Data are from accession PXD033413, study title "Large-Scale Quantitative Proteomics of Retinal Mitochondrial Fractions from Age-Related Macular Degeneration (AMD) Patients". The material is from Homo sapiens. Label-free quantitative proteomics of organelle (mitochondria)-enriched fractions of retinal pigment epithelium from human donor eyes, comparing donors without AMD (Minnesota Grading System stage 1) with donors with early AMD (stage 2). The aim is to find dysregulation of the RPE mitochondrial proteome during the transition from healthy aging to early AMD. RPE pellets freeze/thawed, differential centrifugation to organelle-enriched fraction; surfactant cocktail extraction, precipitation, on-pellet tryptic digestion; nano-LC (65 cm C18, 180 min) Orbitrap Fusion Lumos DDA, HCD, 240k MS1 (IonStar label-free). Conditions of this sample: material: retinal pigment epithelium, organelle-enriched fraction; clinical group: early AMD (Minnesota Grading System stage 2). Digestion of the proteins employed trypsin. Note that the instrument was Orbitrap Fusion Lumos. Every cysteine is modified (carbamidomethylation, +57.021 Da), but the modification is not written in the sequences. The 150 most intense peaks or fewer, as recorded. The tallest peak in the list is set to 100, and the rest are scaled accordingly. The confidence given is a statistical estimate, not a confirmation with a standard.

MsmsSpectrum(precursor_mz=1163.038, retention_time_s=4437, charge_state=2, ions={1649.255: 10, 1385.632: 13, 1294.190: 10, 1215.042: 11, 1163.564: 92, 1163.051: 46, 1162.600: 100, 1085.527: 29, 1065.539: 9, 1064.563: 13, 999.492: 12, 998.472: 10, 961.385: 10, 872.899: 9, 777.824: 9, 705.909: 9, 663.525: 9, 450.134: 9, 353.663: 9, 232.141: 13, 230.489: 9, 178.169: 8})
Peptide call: [Gln->pyro-Glu]-QALLGDSGSQNWSTGTTDKYGR (low)
Neutral mass: 2324.061 Da
Identified fragments: 232.141 (y2) | 872.899 (y16++) | 998.472 (y9) | 1085.527 (y10) | 1385.632 (y12)